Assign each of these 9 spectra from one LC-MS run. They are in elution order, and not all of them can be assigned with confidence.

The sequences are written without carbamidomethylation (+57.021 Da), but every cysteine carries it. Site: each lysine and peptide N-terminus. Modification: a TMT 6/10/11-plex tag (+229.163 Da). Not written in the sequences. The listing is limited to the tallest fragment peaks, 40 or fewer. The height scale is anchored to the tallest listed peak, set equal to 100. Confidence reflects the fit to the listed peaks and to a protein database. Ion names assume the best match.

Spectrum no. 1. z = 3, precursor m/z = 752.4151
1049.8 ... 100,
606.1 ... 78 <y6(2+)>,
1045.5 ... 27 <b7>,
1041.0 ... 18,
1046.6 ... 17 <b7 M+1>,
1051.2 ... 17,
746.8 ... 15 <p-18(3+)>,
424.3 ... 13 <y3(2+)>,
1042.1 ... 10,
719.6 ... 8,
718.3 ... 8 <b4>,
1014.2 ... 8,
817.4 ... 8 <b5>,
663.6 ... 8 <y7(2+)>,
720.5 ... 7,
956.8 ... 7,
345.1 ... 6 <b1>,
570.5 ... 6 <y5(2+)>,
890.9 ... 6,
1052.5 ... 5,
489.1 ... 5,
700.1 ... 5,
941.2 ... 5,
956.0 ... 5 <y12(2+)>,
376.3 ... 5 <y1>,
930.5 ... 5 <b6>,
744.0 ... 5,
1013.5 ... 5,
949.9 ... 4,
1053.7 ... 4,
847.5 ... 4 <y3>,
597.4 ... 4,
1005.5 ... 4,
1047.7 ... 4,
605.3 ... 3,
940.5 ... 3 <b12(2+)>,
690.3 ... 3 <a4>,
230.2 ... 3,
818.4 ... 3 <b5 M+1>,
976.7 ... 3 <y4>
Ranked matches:
* DMNQVLDAYENKK [firm]
Mass error: -0.1 ppm
Measured neutral mass: 2254.223 Da
Order not fixed by the main ion series: M2-Q4, N11-K12

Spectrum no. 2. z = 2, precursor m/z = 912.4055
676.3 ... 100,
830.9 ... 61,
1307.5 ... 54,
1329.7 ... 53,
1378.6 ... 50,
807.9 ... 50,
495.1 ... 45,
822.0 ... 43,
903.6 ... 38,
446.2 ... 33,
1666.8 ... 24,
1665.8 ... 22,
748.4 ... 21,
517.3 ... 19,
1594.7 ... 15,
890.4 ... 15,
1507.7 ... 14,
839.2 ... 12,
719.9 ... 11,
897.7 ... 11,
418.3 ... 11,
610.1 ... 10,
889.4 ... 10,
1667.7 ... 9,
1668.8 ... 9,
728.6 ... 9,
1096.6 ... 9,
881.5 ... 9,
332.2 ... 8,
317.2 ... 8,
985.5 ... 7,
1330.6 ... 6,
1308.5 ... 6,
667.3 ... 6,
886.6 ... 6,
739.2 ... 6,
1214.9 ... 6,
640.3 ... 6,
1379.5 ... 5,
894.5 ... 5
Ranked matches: no confident match
Measured neutral mass: 1822.796 Da

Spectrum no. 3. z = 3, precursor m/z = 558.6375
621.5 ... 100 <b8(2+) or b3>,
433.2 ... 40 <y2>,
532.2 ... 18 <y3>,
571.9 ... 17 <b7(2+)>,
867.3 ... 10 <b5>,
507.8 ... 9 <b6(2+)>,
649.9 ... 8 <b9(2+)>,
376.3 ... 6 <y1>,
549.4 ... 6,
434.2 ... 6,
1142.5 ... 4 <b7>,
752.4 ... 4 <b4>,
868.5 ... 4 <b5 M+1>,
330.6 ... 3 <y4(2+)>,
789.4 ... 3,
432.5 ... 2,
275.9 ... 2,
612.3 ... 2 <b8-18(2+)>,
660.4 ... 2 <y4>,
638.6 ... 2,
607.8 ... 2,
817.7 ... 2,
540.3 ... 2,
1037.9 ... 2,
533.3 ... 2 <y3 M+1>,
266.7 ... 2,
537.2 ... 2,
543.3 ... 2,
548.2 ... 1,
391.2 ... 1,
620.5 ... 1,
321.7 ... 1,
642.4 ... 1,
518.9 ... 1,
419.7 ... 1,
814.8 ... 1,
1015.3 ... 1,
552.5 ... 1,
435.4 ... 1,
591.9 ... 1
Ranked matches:
* N[Deamidated]YIMDFQVGK [good]
Mass error: +0.4 ppm
Measured neutral mass: 1672.891 Da
Order not fixed by the main ion series: N1-M4

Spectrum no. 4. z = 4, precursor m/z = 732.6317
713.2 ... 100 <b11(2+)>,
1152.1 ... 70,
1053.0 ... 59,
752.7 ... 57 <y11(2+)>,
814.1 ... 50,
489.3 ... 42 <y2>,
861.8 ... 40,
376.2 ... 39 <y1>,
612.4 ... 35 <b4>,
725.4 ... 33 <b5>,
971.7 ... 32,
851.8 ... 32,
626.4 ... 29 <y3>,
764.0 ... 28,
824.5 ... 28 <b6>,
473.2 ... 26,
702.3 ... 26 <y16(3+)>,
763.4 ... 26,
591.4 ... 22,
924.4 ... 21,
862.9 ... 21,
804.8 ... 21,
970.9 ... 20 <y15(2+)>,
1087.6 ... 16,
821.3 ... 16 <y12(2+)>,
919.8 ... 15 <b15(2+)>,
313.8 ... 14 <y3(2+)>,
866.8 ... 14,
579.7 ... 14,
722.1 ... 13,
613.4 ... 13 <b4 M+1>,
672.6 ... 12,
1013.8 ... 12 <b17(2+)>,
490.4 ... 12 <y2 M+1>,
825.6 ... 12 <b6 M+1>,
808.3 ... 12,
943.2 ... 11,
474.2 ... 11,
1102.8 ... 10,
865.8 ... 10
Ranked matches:
* TPALIVYGDQDPMGQTSFEHLK and a sodium ion in place of a proton (+21.982 Da), position not fixed by the fragments [tentative]
Measured neutral mass: 2926.498 Da

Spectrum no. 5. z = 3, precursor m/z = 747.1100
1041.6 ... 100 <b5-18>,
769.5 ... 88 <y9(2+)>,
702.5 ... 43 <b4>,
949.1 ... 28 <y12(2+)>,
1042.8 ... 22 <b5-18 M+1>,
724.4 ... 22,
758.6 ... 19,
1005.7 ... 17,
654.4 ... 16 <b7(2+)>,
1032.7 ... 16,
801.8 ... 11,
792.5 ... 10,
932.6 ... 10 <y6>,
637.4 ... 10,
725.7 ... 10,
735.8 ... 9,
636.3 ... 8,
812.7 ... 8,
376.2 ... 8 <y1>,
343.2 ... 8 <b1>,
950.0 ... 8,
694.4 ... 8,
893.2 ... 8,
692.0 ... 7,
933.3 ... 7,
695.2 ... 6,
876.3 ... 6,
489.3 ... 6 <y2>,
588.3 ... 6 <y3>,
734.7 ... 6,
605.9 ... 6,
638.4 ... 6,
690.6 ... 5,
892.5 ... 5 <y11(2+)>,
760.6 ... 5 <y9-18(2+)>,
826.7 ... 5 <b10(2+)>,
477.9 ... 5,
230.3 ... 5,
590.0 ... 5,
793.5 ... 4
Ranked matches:
* ILMDKPEMNVVLK with a sodium ion in place of a proton (+21.982 Da); the site is not settled [good]
Measured neutral mass: 2238.308 Da

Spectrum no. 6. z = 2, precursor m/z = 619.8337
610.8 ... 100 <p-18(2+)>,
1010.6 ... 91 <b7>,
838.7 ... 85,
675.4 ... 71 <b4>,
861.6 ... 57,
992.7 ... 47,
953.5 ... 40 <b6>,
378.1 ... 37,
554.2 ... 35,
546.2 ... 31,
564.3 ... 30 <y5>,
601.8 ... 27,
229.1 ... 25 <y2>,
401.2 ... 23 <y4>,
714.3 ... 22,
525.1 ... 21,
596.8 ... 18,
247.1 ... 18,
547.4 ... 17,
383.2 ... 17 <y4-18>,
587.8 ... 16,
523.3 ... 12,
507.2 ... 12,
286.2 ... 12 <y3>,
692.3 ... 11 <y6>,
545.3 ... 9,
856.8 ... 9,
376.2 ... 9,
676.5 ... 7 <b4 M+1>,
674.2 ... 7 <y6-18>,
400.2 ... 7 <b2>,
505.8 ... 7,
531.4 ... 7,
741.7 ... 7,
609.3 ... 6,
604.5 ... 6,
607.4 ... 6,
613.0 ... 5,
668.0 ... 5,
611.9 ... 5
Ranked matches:
* GIFQYDGPL [firm]
Mass error: -1.4 ppm
Measured neutral mass: 1237.653 Da
Order not fixed by the main ion series: G1-I2, P8-L9

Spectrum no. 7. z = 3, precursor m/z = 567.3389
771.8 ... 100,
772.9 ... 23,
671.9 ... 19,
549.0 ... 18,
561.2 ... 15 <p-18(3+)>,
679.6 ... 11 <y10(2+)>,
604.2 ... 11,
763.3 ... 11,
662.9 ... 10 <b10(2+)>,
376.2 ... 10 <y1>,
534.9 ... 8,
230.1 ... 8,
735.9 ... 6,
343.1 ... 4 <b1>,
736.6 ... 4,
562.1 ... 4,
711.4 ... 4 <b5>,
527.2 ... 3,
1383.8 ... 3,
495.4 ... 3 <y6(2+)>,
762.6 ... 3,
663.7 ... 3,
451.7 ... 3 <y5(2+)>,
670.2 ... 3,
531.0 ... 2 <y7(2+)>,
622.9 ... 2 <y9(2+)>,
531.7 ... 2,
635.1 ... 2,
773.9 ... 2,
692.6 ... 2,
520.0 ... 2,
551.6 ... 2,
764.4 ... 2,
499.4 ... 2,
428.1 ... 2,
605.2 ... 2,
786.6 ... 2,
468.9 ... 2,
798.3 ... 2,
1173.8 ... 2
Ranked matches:
* ILALASFEVEK plus a sodium ion in place of a proton (+21.982 Da), site not determined [good]
Measured neutral mass: 1698.995 Da

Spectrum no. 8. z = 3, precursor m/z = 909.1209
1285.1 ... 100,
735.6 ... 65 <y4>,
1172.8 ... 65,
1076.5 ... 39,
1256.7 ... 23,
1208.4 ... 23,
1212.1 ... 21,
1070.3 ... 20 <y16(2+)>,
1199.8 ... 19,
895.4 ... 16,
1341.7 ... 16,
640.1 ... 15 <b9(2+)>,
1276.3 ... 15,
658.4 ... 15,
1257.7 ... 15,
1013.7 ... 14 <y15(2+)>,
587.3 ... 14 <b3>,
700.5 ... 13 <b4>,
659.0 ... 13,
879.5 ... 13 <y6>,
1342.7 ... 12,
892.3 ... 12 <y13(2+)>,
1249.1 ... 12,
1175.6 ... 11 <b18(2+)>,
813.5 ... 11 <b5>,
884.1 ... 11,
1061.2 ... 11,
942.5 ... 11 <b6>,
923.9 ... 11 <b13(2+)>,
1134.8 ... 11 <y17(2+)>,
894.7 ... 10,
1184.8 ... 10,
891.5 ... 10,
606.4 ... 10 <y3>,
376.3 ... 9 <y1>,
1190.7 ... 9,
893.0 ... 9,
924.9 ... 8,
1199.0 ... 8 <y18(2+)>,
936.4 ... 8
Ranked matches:
* VEEILEQADYLYESGETEK, carrying a sodium ion in place of a proton (+21.982 Da) at an undetermined site [good]
Measured neutral mass: 2724.341 Da

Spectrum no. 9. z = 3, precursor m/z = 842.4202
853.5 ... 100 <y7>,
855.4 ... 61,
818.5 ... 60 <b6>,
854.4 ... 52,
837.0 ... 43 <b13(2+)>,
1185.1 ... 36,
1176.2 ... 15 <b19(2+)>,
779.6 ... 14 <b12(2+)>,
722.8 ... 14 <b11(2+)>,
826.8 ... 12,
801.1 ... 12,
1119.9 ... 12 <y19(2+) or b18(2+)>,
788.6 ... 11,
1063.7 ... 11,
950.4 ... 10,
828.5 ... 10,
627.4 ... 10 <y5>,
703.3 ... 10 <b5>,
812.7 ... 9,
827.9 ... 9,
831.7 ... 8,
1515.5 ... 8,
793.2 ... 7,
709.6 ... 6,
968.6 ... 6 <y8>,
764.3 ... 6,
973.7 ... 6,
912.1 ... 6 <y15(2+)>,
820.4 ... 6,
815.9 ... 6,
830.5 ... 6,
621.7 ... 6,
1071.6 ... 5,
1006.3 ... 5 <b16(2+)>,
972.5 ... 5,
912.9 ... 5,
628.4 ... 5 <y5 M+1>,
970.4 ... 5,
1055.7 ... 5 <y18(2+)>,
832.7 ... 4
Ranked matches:
* GEASEDLCEMALDPELLLLR with a sodium ion in place of a proton (+21.982 Da); the site is not settled [tentative]
Measured neutral mass: 2524.239 Da

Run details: The sample is from Homo sapiens. The sample: material: cell line lysate. enzyme=trypsin. How were the spectra acquired? On Orbitrap Fusion, using CID. Fragment tolerance: 0.5 m/z.